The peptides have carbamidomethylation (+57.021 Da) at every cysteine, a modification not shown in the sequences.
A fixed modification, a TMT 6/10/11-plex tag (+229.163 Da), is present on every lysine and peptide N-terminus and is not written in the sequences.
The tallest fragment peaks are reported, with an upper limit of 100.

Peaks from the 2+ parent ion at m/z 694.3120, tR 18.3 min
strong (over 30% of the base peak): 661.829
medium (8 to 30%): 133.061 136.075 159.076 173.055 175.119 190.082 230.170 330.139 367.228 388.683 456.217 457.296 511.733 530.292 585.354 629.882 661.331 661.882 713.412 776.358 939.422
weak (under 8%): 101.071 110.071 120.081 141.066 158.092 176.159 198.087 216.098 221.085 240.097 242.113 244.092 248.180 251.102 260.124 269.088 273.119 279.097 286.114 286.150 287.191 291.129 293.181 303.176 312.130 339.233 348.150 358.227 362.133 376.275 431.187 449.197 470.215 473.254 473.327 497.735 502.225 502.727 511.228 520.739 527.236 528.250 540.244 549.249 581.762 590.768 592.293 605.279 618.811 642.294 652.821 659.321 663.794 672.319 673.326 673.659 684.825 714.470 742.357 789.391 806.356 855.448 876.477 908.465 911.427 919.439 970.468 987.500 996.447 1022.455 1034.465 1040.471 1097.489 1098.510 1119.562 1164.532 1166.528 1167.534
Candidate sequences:
* HYMDYTGTGN, high, 99%
Modified residues: only the fixed ones; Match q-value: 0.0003; Source protein: Glycogen debranching enzyme GlgX (glgX, A0A6P1ZEC9); Protein positions: 303-312; Protein's organism: Oceanidesulfovibrio marinus; Neutral mass: 1386.609 Da
Peak assignments:
b4: 776.358
immonium Y: 136.075
y1: 133.061
y2: 190.082
y2-NH3: 173.055
cleaved tag: 230.170
b1: 367.228
b5: 939.422
b6-H2O++: 511.733
b2: 530.292
y4-H2O: 330.139
b3: 661.331
b7++: 549.249
b7-H2O++: 540.244
y3: 291.129
b5++: 470.215
b6: 1040.471
b6-H2O: 1022.455
int(GTG-H2O): 198.087
b8-H2O++: 590.768
b7: 1097.489
int(TGT-H2O): 242.113
b6++: 520.739
y4: 348.150
int(GTG): 216.098
a5: 911.427
y3-H2O: 273.119
int(TGT): 260.124
y5: 449.197
a1: 339.233
y5-H2O: 431.187
immonium H: 110.071

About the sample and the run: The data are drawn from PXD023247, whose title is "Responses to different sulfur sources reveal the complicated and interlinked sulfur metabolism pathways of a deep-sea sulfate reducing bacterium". Sample species: Oceanidesulfovibrio marinus. Sample conditions: run type: fraction series; strain: CS1; material: cells. Enzymatic digestion was performed using trypsin. Fragment spectra were generated by HCD and measured on Q Exactive Plus.